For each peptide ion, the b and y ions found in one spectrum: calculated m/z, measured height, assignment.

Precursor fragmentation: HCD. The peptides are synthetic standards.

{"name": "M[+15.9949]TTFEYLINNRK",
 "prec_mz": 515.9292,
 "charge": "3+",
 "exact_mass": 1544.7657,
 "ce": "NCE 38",
 "ions": [[147.11, 0.07, "y1"], [249.09, 0.20, "b2"], [266.15, 0.04, "y4^2"], [303.21, 0.04, "y2"], [322.70, 0.11, "y5^2"], [350.14, 0.02, "b3"], [379.24, 0.11, "y6^2"], [417.26, 0.16, "y3"], [460.77, 0.16, "y7^2"], [525.29, 0.15, "y8^2"], [531.30, 1.00, "y4"], [598.82, 0.14, "y9^2"], [626.25, 0.05, "b5"], [644.38, 1.00, "y5"], [649.35, 0.06, "y10^2"], [757.47, 0.47, "y6"], [789.31, 0.02, "b6"], [920.53, 0.32, "y7"], [1049.57, 0.19, "y8"], [1196.64, 0.04, "y9"]]}

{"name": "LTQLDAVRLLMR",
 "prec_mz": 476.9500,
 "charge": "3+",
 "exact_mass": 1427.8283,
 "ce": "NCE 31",
 "ions": [[175.12, 0.08, "y1"], [215.14, 0.11, "b2"], [306.16, 0.02, "y2"], [343.20, 0.01, "b3"], [344.72, 0.02, "y5^2"], [394.25, 0.02, "y6^2"], [419.24, 0.01, "y3"], [429.77, 0.23, "y7^2"], [449.26, 0.01, "b8^2"], [456.28, 0.01, "b4"], [487.28, 0.20, "y8^2"], [532.33, 0.02, "y4"], [543.83, 0.44, "y9^2"], [607.86, 1.00, "y10^2"], [658.38, 0.89, "y11^2"]]}

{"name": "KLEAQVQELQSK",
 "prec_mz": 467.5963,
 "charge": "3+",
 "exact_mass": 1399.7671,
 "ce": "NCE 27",
 "ions": [[147.11, 0.05, "y1"], [221.64, 0.01, "b4^2"], [234.14, 0.25, "y2"], [238.15, 0.02, "y4^2"], [242.19, 0.04, "b2"], [285.67, 0.21, "b5^2"], [302.67, 0.01, "y5^2"], [335.20, 0.06, "b6^2"], [362.20, 0.15, "y3"], [366.70, 0.06, "y6^2"], [371.23, 0.11, "b3"], [399.23, 0.02, "b7^2"], [416.23, 0.06, "y7^2"], [442.27, 0.26, "b4"], [463.75, 0.03, "b8^2"], [475.29, 0.39, "y4"], [480.26, 0.01, "y8^2"], [515.78, 0.01, "y9^2"], [570.32, 1.00, "b5"], [580.30, 0.01, "y10^2"], [604.33, 0.94, "y5"], [669.39, 0.39, "b6"], [732.39, 0.58, "y6"], [797.45, 0.06, "b7"], [831.46, 0.14, "y7"], [926.49, 0.04, "b8"], [1039.58, 0.01, "b9"]]}

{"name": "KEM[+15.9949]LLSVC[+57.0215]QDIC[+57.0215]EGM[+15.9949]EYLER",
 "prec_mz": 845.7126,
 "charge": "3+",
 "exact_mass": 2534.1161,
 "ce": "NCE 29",
 "ions": [[175.12, 0.25, "y1"], [258.14, 0.06, "b2"], [304.16, 0.29, "y2"], [405.18, 0.09, "b3"], [417.25, 0.34, "y3"], [428.70, 0.03, "y6^2"], [457.21, 0.04, "y7^2"], [518.26, 0.12, "b4"], [580.31, 0.26, "y4"], [601.74, 0.25, "y9^2"], [610.79, 0.22, "b10^2"], [631.35, 0.61, "b5"], [658.29, 0.08, "y10^2"], [667.33, 0.05, "b11^2"], [709.35, 0.31, "y5"], [718.38, 0.24, "b6"], [747.34, 0.04, "b12^2"], [817.45, 0.78, "b7"], [840.38, 0.08, "b14^2"], [856.39, 0.11, "y6"], [913.41, 0.71, "y7"], [977.48, 0.27, "b8"], [1042.45, 0.56, "y8"], [1105.54, 0.06, "b9"], [1139.50, 0.25, "y18^2"], [1202.48, 1.00, "y9"], [1220.56, 0.57, "b10"], [1315.57, 0.17, "y10"], [1333.65, 0.20, "b11"], [1430.59, 0.16, "y11"]]}

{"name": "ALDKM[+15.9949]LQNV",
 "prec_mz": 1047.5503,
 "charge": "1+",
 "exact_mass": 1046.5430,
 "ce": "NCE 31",
 "ions": [[185.13, 0.21, "b2"], [300.16, 0.31, "b3"], [428.25, 1.00, "b4"], [575.29, 0.95, "b5"], [688.37, 0.80, "b6"], [816.43, 0.64, "b7"], [863.43, 0.19, "y7"], [930.47, 0.30, "b8"]]}